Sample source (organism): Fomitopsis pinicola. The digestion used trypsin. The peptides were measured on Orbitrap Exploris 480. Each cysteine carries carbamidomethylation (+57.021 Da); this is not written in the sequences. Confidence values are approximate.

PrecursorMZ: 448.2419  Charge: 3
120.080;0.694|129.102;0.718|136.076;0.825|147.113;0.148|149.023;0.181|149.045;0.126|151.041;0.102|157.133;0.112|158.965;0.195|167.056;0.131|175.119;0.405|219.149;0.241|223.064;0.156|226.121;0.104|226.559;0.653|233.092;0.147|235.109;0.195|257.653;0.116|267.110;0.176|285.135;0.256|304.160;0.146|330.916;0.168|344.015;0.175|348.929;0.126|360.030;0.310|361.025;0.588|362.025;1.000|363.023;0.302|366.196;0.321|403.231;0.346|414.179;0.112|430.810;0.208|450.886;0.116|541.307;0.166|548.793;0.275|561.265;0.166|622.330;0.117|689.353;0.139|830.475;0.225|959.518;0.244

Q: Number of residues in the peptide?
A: 11 residues long.

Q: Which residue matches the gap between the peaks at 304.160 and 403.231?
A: It works out to 99.071, which fits valine (V) (residue mass 99.068).

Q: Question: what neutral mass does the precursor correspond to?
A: 1341.704 Da; that is (m/z − 1.00728) times 3.

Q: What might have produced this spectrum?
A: VFHEALDKVER
Match confidence: 99%
Not ruled out: n/a

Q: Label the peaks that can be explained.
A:
imm. F	120.08
y1	175.12
a2	219.15
y4-NH3++	257.65
y2	304.16
b3-H2O	366.20
y3	403.23
FHE internal	414.18
y9++	548.79
y10++	622.33
y7	830.48
y8	959.52

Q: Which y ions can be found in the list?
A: y1, y2, y3, y7, y8, y9 and y10.

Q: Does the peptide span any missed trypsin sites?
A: 1; cleavage was missed after K8.

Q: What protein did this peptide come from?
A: CBS-domain-containing protein (DAEQUDRAFT_720022, A0A165UFR6, Daedalea quercina), residues 168 to 178; it is shared, with other genes numbering 1.